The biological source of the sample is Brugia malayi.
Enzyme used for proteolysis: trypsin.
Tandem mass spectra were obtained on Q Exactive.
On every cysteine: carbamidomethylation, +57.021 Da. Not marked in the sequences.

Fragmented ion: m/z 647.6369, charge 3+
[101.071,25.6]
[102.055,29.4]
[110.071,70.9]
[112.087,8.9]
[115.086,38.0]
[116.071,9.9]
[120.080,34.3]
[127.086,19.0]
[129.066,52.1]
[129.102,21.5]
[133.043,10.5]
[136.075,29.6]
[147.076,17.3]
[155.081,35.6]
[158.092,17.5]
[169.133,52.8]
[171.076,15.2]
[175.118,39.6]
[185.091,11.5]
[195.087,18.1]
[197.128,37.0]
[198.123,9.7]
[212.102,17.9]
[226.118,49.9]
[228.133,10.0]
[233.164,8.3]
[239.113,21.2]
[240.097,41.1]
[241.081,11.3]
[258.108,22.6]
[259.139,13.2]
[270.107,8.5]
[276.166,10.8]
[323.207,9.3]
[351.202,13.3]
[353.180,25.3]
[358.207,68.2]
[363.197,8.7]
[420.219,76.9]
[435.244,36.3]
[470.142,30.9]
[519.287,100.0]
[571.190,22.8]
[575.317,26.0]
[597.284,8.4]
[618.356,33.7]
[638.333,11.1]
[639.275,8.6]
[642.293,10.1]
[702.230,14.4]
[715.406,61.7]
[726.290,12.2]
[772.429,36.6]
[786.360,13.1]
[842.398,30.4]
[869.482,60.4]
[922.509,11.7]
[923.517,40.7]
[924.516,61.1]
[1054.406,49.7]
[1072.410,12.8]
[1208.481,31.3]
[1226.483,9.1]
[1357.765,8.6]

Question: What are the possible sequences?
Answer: EQLMTHGCDPGPVVGSTR, probability 0.99

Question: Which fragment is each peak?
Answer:
ion	m/z
immonium Q	101.071
a1	102.055
immonium H	110.071
immonium R-NH3	112.087
PG-CO internal	127.086
immonium C(cam)	133.043
PG internal	155.081
y1-NH3	158.092
PV-CO internal	169.133
y1	175.118
HG internal	195.087
PV internal	197.128
TH internal	239.113
b2-H2O	240.097
b2-NH3	241.081
b2	258.108
y2-NH3	259.139
DPG internal	270.107
y2	276.166
PGPV internal	351.202
b3-H2O	353.180
y7++	358.207
y3	363.197
y4	420.219
y9++	435.244
HGCD internal	470.142
y5	519.287
y6	618.356
y7	715.406
y8	772.429
y16++	842.398
y9	869.482
b9-H2O	1054.406
b9	1072.410
b11-H2O	1208.481
b11	1226.483

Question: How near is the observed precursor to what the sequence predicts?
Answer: The mass error is +0.4 ppm, as the calculated m/z is 647.6366.

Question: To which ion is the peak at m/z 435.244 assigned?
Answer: m/z 435.244 represents y9++, namely the last 9 residues (PGPVVGSTR), charge 2+.

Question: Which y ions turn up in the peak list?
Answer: y1, y2, y3, y4, y5, y6, y7, y8, y9 and y16.